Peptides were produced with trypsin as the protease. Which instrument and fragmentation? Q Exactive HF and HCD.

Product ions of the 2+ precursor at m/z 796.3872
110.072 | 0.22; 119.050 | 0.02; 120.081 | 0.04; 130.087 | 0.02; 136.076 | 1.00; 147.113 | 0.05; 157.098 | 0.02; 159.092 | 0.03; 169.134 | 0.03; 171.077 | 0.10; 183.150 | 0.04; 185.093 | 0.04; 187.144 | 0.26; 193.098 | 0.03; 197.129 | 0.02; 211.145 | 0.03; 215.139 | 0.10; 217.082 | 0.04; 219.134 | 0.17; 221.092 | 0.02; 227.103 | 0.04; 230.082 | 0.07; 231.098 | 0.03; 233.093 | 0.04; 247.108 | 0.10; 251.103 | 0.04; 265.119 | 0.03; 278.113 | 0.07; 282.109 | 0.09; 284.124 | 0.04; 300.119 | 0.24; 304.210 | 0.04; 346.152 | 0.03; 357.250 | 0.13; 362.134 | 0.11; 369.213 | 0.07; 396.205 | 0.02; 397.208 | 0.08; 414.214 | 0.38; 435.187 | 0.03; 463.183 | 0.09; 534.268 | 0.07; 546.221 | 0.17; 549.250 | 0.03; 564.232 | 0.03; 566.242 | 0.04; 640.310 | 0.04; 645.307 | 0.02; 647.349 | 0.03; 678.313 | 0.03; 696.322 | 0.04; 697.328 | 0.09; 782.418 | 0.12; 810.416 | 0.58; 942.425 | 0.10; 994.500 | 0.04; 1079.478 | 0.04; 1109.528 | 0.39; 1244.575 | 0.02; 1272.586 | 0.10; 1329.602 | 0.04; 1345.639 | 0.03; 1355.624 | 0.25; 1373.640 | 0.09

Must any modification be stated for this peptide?
No, none to report.

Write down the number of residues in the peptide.
14 residues long.

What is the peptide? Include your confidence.
YLHPEGLPSDYTIS, 99%

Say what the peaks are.
110.072 [imm. H] | 136.076 [imm. Y] | 157.098 [int. PS-CO] | 183.150 [int. LP-CO] | 185.093 [int. PS] | 187.144 [int. TI-CO] | 197.129 [int. TI-H2O] | 211.145 [int. LP] | 215.139 [int. TI] | 219.134 [y2] | 227.103 [int. PE] | 247.108 [int. YT-H2O] | 265.119 [int. YT] | 282.109 [int. PSD-H2O] | 284.124 [int. PEG] | 300.119 [int. PSD] | 396.205 [b3-H2O] | 397.208 [int. PEGL] | 414.214 [b3] | 463.183 [int. PSDY] | 564.232 [int. PSDYT] | 640.310 [b5] | 678.313 [b12-H2O^2] | 697.328 [b6] | 782.418 [a7] | 810.416 [b7] | 994.500 [b9] | 1109.528 [b10] | 1272.586 [b11] | 1345.639 [a12] | 1355.624 [b12-H2O] | 1373.640 [b12]

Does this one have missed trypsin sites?
Zero.